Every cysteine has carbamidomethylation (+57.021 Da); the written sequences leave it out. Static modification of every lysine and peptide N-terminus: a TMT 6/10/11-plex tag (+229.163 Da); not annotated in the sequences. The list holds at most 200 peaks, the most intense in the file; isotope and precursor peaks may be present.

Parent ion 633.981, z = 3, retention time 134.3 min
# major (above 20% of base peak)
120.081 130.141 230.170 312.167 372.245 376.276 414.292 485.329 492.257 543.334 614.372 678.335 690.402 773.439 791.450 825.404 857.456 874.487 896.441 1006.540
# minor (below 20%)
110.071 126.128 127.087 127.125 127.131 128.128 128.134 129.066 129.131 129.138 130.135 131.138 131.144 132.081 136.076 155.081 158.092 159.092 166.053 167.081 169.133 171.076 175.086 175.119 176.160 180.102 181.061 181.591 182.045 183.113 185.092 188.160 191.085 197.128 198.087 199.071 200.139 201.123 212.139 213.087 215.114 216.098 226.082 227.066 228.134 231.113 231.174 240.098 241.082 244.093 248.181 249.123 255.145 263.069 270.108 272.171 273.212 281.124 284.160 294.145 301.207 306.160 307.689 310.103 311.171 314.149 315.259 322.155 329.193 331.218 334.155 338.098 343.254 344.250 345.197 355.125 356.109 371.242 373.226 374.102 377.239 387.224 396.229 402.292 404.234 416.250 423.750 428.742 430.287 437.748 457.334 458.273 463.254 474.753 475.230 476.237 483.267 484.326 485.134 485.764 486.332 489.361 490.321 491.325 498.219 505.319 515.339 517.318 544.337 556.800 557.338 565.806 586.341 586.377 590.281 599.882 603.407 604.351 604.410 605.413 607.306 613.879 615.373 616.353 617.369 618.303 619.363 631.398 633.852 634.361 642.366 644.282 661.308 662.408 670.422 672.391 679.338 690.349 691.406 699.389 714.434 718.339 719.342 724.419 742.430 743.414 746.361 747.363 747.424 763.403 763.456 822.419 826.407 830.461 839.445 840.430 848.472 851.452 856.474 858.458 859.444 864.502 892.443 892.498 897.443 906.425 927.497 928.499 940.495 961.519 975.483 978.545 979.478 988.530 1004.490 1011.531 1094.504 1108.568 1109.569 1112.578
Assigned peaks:
mz,ion
175.119,y1
272.171,y2
329.193,y3
492.257,y4
678.335,y5
825.404,y6
896.441,y7
301.207,b1
372.245,b2
485.329,b3
614.372,b4
742.430,b5
857.456,b6
1004.490,b7
158.092,y1-17
255.145,y2-17
312.167,y3-17
475.230,y4-17
661.308,y5-17
979.478,y8-64
1094.504,y9-64
724.419,b5-18
839.445,b6-18
840.430,b6-17
940.495,b7-64
1011.531,b8-64
273.212,a1
344.250,a2
457.334,a3
586.377,a4
714.434,a5
127.087,GP-28 internal
155.081,GP internal
216.098,QD-28 internal
244.093,QD internal
263.069,DM(ox) internal
306.160,FW-28 internal
334.155,FW internal
120.081,imm(F)
136.076,imm(Y)
159.092,imm(W)
230.170,tag ion
126.128,reporter
127.125,reporter
127.131,reporter
128.128,reporter
128.134,reporter
129.131,reporter
129.138,reporter
130.135,reporter
130.141,reporter
131.138,reporter
131.144,reporter
231.174,tag ion M+1
476.237,y4-17 M+1
486.332,b3 M+1
615.373,b4 M+1
679.338,y5 M+1
826.407,y6 M+1
858.458,b6 M+1
897.443,y7 M+1
Candidates:
- AALEQDM(ox)AFWYGPR (almost certain)
Elemental formula: C84[13C]4H127N20[15N]O24S | Calculated monoisotopic mass: 1898.9188 Da | Matched intensity: 48% | Measured neutral mass: 1898.921 Da

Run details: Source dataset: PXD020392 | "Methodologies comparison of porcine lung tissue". The biological source of the sample is Sus scrofa domesticus. Conditions of this sample: material: lung tissue; tmt mix: control and hydrogen sulfide inhalation lung samples; fraction: fraction 4. Protease: trypsin. Mass spectrometer Orbitrap Fusion Lumos, fragmentation HCD.